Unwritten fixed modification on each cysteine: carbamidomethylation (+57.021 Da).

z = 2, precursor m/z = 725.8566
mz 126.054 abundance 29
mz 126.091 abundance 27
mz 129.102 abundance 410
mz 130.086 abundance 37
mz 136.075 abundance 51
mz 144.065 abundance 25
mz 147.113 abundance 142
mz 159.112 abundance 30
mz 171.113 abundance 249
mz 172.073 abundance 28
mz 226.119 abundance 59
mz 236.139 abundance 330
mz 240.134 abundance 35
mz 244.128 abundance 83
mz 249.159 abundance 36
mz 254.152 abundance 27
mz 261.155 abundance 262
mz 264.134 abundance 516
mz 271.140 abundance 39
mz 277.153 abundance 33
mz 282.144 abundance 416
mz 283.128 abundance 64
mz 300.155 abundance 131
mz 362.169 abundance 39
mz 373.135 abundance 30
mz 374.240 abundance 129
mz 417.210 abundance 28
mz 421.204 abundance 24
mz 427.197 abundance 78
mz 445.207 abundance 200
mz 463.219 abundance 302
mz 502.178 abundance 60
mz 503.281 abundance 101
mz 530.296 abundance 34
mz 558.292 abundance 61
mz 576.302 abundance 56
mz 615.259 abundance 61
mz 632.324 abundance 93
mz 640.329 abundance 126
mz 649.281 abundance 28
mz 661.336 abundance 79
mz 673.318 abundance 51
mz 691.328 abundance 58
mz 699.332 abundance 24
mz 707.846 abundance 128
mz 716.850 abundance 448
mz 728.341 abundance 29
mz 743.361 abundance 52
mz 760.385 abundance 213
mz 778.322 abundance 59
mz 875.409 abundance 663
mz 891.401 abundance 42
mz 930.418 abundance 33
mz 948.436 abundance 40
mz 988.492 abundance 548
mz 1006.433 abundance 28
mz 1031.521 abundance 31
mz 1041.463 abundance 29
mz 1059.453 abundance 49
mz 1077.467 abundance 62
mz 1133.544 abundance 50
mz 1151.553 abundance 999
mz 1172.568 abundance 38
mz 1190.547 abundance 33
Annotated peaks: 147.113 is y1 +K, 261.155 is y2 +N, 374.240 is y3 +L, 503.281 is y4 +E, 632.324 is y5 +E, 760.385 is y6 +Q, 875.409 is y7 +D, 988.492 is y8 +I, 1151.553 is y9 +Y, 640.329 is y10^2+ +K, 300.155 is b2 +[+42.0106]-EK, 463.219 is b3 +Y, 576.302 is b4 +I, 691.328 is b5 +D, 948.436 is b7 +QE, 1077.467 is b8 +E, 1190.547 is b9 +L, 129.102 is y1-18, 130.086 is y1-17, 244.128 is y2-17, 743.361 is y6-17, 1133.544 is y9-18, 282.144 is b2-18, 283.128 is b2-17, 445.207 is b3-18, 558.292 is b4-18, 673.318 is b5-18, 930.418 is b7-18, 1059.453 is b8-18, 144.065 is a1, 716.850 is parent-18^2+, 249.159 is internal YI-28, 277.153 is internal YI, 373.135 is internal DQE, 502.178 is internal DQEE, 136.075 is imm. Y
Proposed peptide: [+42.0106]-EKYIDQEELNK
Confidence in the match: near certain
Elemental formula: C63H99N15O24 | Precursor error: -0.1 ppm | Intensity explained: 74% | Neutral mass: 1449.699 Da | Stretches of unproven order: none

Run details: Sample origin: Homo sapiens. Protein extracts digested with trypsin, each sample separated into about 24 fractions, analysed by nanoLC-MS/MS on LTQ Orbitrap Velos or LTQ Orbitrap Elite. The digest was prepared with trypsin. MS2 fragmentation method: HCD.